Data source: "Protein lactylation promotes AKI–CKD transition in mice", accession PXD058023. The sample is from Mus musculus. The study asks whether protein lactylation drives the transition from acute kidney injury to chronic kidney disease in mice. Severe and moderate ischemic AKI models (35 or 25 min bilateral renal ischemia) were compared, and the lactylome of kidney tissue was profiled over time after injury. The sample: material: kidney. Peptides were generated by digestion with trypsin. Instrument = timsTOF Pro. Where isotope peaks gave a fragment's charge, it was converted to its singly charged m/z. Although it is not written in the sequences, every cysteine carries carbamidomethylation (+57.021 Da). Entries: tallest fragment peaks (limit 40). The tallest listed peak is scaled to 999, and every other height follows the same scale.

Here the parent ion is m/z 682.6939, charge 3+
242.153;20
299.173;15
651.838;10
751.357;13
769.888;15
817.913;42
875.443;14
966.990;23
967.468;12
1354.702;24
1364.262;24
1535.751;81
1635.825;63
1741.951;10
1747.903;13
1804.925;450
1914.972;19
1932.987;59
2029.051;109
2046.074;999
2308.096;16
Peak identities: y6 at 751.357, y13 at 1535.751, y14²⁺ +V at 817.913, y15 +L at 1747.903, y16 +G at 1804.925, y17 +Q at 1932.987, y17²⁺ at 966.990, b2 +LQ at 242.153, b3 +G at 299.173, b14²⁺ at 769.888, y17-H2O at 1914.972, prec at 2046.074
Best candidate: LQGLVSFVVHSQDQIM(+15.99)TK (90%)
Molecular formula: C90H148N24O28S; Theoretical neutral mass: 2045.0616 Da; Error: -0.8 ppm; Intensity explained: 86%; Bonds covered: 7 of 17; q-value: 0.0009; Protein: Glycine N-acyltransferase (Glyat, Q91XE0); Species: Mus musculus